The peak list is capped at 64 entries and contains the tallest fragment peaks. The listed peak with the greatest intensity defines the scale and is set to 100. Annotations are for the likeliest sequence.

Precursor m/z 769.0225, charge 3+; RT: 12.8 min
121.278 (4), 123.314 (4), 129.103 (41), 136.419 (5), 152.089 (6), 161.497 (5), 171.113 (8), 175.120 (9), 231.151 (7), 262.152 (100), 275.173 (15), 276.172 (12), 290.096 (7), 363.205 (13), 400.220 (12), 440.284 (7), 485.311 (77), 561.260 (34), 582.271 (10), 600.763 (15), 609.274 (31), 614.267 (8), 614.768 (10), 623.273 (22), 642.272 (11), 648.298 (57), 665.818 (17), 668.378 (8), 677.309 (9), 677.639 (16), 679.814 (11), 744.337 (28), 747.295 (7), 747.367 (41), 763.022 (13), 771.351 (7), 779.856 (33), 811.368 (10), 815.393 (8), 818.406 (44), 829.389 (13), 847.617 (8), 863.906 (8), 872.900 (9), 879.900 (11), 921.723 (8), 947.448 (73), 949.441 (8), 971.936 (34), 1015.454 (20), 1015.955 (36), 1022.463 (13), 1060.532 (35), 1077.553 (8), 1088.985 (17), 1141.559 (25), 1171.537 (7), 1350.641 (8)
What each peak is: 171.113 internal AV, 175.120 y1, 262.152 y2, 276.172 b2, 363.205 b3, 561.260 y5, 614.267 b11-H2O++, 614.768 b11-H2O++ isotope, 623.273 b11++, 648.298 y6, 677.309 y19+++, 677.639 y19+++ isotope, 679.814 b12++, 744.337 b13++, 747.367 y7, 763.022 precursor-H2O+++, 779.856 b14++, 811.368 y15++, 818.406 y8, 829.389 b15++, 863.906 b16-H2O++, 872.900 b16++, 879.900 y16++, 947.448 y9, 971.936 y18++, 1015.454 y19++, 1015.955 y19++ isotope, 1022.463 b19++, 1060.532 y10, 1088.985 y20++
Proposed peptide: KFSPSHSSM[Oxidation]SH[Oxidation]LEAVSPSDSR (tentative, 60%); KFSPSH[Oxidation]SSM[Oxidation]SHLEAVSPSDSR (speculative, 10%); other (speculative, 30%)

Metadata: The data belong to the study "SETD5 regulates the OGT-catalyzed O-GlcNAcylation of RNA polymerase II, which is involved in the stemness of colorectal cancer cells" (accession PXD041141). Material from Homo sapiens was analysed. The study asks how SETD5 drives stemness of colorectal cancer cells and whether it mediates OGT-catalyzed O-GlcNAcylation of RNA polymerase II. For mass spectrometry, Flag-tagged SETD5 was expressed in HEK293T cells together with OGT under OGA inhibitor (Thiamet-G) treatment, immunoprecipitated, and gel-digested to map its O-GlcNAcylation sites. Proteins were subjected to digestion with trypsin. The spectra come from Orbitrap Fusion Lumos, and fragmentation was by HCD.